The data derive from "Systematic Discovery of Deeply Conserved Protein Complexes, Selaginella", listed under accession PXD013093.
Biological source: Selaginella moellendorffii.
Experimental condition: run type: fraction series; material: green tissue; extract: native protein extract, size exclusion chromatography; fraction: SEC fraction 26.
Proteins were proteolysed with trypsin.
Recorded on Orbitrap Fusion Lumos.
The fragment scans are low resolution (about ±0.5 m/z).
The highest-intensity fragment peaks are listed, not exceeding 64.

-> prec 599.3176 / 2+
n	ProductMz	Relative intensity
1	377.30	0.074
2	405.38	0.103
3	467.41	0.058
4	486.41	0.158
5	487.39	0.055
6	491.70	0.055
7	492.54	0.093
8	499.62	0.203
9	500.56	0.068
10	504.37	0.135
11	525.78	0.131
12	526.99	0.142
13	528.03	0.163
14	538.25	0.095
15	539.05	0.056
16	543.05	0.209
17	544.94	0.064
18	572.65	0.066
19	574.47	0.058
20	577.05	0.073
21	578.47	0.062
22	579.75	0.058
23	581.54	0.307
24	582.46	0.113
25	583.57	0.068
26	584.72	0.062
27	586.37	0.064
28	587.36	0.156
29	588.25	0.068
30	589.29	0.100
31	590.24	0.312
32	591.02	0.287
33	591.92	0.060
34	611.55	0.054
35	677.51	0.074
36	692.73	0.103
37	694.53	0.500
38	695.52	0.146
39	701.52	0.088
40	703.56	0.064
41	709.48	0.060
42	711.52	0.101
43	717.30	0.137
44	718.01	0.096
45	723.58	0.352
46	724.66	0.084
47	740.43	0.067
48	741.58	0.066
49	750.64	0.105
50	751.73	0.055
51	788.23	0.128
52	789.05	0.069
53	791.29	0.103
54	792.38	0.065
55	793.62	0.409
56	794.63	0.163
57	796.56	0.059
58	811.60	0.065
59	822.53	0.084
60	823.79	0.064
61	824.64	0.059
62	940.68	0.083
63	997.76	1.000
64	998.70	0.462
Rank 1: TVGFVINYER
Chance of being right: 0.99
Alternatives: none close
Modifications: none
Monoisotopic mass: 1196.6190 Da
Error: +1.4 ppm
Intensity explained: 51%
Backbone bonds with an ion: 6 of 9
Neutral mass: 1196.621 Da
Ion assignments: 997.76 [y8], 694.53 [y5], 998.70 [y8 isotope], 793.62 [y6], 590.24 [prec-H2O++], 581.54 [y4], 499.62 [y8++], 794.63 [y6 isotope], 486.41 [b5-H2O], 695.52 [y5 isotope], 504.37 [b5], 582.46 [y4 isotope], 405.38 [b4], 940.68 [y7], 377.30 [a4], 677.51 [y5-NH3], 703.56 [a7], 467.41 [y3], 487.39 [b5-H2O isotope]